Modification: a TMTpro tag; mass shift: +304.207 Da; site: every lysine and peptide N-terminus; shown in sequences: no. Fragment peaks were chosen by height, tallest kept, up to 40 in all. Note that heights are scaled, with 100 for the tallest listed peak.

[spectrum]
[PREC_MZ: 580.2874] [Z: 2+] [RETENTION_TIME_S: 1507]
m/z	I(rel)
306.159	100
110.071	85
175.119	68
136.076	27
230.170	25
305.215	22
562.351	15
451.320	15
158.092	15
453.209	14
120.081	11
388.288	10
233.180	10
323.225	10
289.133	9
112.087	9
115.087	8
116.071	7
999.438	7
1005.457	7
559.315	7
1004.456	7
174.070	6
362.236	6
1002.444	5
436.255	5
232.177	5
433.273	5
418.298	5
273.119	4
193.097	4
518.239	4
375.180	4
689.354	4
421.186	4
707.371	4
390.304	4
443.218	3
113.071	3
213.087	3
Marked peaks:
y1	175.119
y3	453.209
b1	436.255
b4	707.371
y1-NH3	158.092
y2-NH3	273.119
b4-H2O	689.354
R-NH3 immonium	112.087
Y immonium	136.076
whole tag	305.215
Ranked matches: {"MVGDYDR": "98%"}
Mods: only the fixed ones
Molecular formula: C43[13C]7H79N11[15N]2O16S
Theoretical neutral mass: 1158.5664 Da
Intensity explained: 30%
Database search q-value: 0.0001
Residues whose order the peaks leave open: V2-D4, Y5-D6

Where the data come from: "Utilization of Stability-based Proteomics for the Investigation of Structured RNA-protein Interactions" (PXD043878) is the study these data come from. The sample was sourced from Homo sapiens. Sample conditions: strain: LNCaP; material: nuclear lysate. Digestion protease: trypsin. The measurements used Orbitrap Exploris 480 as the mass spectrometer and HCD for fragmentation.